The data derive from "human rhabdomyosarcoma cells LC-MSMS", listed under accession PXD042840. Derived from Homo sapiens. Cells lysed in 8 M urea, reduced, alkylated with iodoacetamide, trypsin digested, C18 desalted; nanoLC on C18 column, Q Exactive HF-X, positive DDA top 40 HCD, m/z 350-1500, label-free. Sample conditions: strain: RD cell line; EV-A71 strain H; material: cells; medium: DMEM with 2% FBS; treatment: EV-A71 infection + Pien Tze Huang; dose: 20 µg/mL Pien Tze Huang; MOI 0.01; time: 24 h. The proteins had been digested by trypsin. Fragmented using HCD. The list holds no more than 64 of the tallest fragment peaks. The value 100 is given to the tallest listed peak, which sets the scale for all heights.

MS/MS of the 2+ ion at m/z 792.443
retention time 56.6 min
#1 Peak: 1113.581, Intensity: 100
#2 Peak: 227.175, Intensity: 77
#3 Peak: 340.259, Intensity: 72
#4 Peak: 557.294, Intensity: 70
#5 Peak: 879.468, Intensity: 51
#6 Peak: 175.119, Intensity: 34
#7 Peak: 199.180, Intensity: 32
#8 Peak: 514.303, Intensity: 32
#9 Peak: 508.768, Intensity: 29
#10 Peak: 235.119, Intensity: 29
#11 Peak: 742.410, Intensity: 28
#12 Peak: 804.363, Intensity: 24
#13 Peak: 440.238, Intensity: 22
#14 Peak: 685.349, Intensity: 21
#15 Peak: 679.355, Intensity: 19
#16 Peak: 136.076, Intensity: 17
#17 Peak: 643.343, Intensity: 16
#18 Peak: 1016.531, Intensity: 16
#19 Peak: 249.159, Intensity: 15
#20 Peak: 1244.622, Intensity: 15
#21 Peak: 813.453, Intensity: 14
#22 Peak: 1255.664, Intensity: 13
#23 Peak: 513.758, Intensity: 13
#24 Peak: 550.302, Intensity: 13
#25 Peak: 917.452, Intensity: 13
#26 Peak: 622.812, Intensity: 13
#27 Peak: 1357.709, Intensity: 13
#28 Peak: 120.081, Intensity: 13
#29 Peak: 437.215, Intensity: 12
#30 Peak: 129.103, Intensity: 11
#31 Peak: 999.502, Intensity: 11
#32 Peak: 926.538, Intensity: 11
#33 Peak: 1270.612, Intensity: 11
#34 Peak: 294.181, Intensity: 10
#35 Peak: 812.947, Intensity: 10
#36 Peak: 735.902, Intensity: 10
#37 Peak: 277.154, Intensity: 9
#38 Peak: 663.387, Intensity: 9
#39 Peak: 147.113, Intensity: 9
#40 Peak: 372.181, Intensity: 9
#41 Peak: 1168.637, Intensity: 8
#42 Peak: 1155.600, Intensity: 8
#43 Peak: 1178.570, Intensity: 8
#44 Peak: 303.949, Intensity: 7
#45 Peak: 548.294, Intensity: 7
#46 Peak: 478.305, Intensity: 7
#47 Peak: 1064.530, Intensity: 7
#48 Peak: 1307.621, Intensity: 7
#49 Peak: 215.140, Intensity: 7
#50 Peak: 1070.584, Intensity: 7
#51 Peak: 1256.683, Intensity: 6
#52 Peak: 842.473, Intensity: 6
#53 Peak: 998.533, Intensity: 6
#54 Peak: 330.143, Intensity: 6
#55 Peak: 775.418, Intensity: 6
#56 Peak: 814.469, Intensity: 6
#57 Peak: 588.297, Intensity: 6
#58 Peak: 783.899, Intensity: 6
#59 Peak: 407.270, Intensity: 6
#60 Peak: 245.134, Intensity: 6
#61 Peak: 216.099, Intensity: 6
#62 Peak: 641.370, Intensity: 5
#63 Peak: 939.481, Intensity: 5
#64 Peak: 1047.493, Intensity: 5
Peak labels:
175.119: y1 +R
514.303: y4 +PLE
643.343: y5 +E
742.410: y6 +V
879.468: y7 +H
440.238: y7 2+
1016.531: y8 +H
508.768: y8 2+
1113.581: y9 +P
557.294: y9 2+
1244.622: y10 +M
622.812: y10 2+
1357.709: y11 +L
679.355: y11 2+
735.902: y12 2+ +I
227.175: b2 +II
340.259: b3 +L
842.473: b7
1070.584: b9 +VE
999.502: y8-NH3
548.294: y9-H2O 2+
199.180: a2
235.119: internal PH
245.134: internal LM
372.181: internal PHH
Ranked matches:
- IILMPHHVEPLER (prob. 99%)
Formula: C72H118N20O18S; Calculated mass: 1582.8654 Da; Bond coverage: 10 of 12; From protein: Serpin H1 (SERPINH1, P50454); Position in protein: 268-280; Cleavage: one end was not made by the enzyme